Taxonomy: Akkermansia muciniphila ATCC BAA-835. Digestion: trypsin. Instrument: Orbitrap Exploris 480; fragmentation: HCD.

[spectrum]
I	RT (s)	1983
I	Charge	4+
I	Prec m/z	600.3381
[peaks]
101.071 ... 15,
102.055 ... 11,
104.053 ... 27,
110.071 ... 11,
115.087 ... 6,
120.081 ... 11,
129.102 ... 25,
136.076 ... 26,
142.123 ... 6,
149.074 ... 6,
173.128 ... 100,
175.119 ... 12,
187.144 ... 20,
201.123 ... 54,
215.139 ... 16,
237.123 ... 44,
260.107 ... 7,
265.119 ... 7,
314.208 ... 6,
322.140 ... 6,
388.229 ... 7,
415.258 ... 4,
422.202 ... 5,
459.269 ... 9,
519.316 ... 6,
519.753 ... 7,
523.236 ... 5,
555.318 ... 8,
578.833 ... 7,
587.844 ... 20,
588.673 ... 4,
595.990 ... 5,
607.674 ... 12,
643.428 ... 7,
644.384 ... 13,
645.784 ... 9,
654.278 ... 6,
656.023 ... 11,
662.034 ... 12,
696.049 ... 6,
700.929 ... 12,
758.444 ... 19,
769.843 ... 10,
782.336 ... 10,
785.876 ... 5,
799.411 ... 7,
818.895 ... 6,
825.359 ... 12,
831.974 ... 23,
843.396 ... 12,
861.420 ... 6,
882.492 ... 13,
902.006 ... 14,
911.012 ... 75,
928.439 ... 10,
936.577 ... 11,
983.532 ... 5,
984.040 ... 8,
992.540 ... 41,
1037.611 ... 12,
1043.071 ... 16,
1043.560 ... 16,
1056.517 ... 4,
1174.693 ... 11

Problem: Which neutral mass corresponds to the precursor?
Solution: Take the m/z, subtract 1.00728, multiply what remains by 4, and you get 2397.323 Da.

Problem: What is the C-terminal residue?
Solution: Arginine [R].

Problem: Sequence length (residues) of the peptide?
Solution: 21 residues.

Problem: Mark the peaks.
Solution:
ion	m/z
imm. H	110.071
imm. F	120.081
imm. Y	136.076
a2	173.128
y1	175.119
int(IT-CO)	187.144
b2	201.123
int(IT)	215.139
int(TY-CO)	237.123
int(TY)	265.119
b3	314.208
int(TYG)	322.140
b4	415.258
y9^2	519.316
y10-H2O^2	578.833
y10^2	587.844
y15^3	588.673
y16^3	607.674
y5	643.428
y11^2	644.384
y17^3	662.034
y12^2	700.929
y13^2	758.444
y14^2	831.974
y15^2	882.492
y16-H2O^2	902.006
y16^2	911.012
y8	936.577
y17-H2O^2	983.532
y17-NH3^2	984.040
y17^2	992.540
y9	1037.611
y18^2	1043.071
y10	1174.693

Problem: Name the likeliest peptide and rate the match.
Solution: TVITYGTFDLLHTGHVNLLKR - high, 99%

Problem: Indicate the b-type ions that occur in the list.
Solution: b2, b3 and b4.

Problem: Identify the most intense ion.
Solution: m/z 173.128 corresponds to a2, i.e. the first 2 residues (TV), charge 1+, minus CO.

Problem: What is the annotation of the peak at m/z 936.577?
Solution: That peak, m/z 936.577, is y8: the last 8 residues (GHVNLLKR), charge 1+.